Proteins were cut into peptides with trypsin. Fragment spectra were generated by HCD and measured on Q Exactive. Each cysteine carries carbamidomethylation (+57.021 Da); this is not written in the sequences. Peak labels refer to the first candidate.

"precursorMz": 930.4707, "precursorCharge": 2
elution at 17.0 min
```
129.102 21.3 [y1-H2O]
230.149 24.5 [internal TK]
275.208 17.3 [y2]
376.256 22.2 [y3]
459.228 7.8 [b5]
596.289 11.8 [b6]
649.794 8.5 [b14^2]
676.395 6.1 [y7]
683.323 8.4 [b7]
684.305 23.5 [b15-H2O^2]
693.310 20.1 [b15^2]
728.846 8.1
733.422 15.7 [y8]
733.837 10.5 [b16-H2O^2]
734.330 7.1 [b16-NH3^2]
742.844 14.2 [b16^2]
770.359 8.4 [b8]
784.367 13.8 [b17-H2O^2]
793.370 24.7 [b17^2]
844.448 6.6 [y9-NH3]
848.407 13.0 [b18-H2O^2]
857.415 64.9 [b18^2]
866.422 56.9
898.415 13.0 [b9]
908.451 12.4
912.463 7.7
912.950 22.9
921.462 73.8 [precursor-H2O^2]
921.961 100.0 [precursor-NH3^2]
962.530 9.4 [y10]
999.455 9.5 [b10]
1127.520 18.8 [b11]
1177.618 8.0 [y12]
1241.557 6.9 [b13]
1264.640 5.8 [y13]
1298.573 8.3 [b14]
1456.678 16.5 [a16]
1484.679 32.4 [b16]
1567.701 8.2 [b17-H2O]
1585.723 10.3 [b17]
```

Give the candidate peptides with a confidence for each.
GRASSHSSQTQGGGSVTKK
Match probability: 99%

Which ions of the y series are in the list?
y2, y3, y7, y8, y10, y12 and y13.

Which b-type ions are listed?
b5, b6, b7, b8, b9, b10, b11, b13, b14, b15, b16, b17 and b18.

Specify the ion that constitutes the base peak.
The ion precursor-NH3^2 accounts for m/z 921.961: the whole peptide after loss of ammonia.

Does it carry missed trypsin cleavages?
Missed after R2 and K18; count 2.